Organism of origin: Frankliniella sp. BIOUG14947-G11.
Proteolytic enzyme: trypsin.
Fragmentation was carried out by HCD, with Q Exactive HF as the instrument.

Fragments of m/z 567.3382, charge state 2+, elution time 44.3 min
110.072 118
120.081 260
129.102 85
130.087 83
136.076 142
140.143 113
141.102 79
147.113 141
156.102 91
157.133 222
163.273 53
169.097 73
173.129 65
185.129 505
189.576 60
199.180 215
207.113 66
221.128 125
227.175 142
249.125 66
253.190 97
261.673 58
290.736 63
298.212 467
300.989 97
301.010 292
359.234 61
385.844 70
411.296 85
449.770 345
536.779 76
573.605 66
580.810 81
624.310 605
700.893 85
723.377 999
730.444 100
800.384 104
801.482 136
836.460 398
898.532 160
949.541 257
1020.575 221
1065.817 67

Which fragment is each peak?
mz,ion
624.310,y5
723.377,y6
836.460,y7
949.541,y8
1020.575,y9
185.129,b2
298.212,b3
411.296,b4
157.133,a2
199.180,int(LI-CO)
227.175,int(LI)
136.076,imm Y

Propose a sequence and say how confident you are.
IALIVGQTYR 99%

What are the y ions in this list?
y5, y6, y7, y8 and y9.

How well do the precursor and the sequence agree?
From the calculated m/z, 567.3375, an error of +1.2 ppm follows.